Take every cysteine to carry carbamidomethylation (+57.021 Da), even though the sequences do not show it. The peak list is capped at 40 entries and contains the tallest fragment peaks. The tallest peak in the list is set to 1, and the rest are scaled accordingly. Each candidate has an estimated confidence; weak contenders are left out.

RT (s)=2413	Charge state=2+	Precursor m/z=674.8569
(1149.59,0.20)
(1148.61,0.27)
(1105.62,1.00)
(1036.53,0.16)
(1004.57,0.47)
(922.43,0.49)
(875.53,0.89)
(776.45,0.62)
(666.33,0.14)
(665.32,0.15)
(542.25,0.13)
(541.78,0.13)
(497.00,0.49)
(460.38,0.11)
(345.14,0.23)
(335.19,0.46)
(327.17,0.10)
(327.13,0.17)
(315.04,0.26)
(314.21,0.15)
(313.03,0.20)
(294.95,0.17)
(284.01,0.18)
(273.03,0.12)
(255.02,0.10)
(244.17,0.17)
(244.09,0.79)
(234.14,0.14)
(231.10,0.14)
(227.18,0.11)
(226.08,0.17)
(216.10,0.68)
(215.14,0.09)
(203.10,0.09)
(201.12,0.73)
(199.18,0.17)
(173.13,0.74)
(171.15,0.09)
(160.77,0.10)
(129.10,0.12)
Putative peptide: NETEVTNIITSK
How sure: 99%
Modified residues: none | Molecular formula: C56H97N15O23 | Precursor mass error: +8.2 ppm | Organism: Homo sapiens | Neutral mass: 1347.699 Da
Fragment annotation: {"y10+": 1105.62, "y8+": 875.53, "b2+": 244.09, "VT-CO internal": 173.13, "VT internal": 201.12, "a2+": 216.10, "y7+": 776.45, "y9+": 1004.57, "y3+": 335.19, "b3+": 345.14, "b2-H2O+": 226.08, "b3-H2O+": 327.13, "II-CO internal": 199.18, "y2+": 234.14, "precursor-NH3++": 666.33, "ET internal": 231.10, "y1-H2O+": 129.10, "II internal": 227.18, "ET-CO internal": 203.10, "IT internal": 215.14}

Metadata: Taxon: Homo sapiens. Fragmentation | HCD.